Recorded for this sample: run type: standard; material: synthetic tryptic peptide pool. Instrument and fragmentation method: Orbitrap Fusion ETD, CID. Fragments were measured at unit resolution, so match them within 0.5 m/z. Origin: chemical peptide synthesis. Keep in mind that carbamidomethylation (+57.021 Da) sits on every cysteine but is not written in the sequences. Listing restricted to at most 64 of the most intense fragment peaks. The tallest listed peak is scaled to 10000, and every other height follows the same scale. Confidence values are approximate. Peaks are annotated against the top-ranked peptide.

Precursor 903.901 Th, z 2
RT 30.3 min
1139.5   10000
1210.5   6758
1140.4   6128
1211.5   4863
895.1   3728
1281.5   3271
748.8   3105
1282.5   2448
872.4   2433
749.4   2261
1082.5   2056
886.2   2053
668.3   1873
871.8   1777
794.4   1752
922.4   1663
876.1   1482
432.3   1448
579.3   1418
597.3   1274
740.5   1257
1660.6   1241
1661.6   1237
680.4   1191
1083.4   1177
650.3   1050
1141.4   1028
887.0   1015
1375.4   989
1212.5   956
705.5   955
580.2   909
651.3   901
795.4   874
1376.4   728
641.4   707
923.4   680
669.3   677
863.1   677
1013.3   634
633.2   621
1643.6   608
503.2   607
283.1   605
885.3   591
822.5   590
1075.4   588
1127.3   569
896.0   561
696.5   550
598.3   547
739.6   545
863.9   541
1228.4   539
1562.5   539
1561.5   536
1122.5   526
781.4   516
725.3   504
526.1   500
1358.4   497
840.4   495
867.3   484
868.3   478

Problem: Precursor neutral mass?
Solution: 1805.787 Da, where the mass equals 2 times (m/z − 1.00728).

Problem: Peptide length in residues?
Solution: 15 amino acid residues.

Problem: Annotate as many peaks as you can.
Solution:
m/z 432.3: y(3)+
m/z 680.4: y(5)+
m/z 794.4: y(6)+
m/z 922.4: y(7)+
m/z 1082.5: y(8)+
m/z 1139.5: y(9)+
m/z 1210.5: y(10)+
m/z 1281.5: y(11)+
m/z 641.4: y(11)++
m/z 705.5: y(12)++
m/z 748.8: y(13)++
m/z 822.5: y(14)++
m/z 526.1: b(4)+
m/z 597.3: b(5)+
m/z 668.3: b(6)+
m/z 725.3: b(7)+
m/z 885.3: b(8)+
m/z 1013.3: b(9)+
m/z 1127.3: b(10)+
m/z 1228.4: b(11)+
m/z 1375.4: b(12)+
m/z 1561.5: b(13)+
m/z 1660.6: b(14)+
m/z 1122.5: y(9)-NH3+
m/z 696.5: y(12)-H2O++
m/z 650.3: b(6)-H2O+
m/z 867.3: b(8)-H2O+
m/z 1358.4: b(12)-NH3+
m/z 1643.6: b(14)-NH3+
m/z 283.1: a(2)+
m/z 579.3: y(4)+ or b(5)-H2O+
m/z 895.1: precursor-H2O++
m/z 598.3: b(5)+ iso1
m/z 669.3: b(6)+ iso1
m/z 795.4: y(6)+ iso1
m/z 923.4: y(7)+ iso1
m/z 1083.4: y(8)+ iso1
m/z 1140.4: y(9)+ iso1
m/z 1211.5: y(10)+ iso1
m/z 1282.5: y(11)+ iso1
m/z 1376.4: b(12)+ iso1
m/z 1562.5: b(13)+ iso1
m/z 1661.6: b(14)+ iso1

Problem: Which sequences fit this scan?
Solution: YFSQAAGCQNTM[Oxidation]WVK
Probability: 99%

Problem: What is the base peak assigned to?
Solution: The identity of the m/z 1139.5 peak is y(9)+: the last 9 residues (GCQNTMWVK), charge 1+.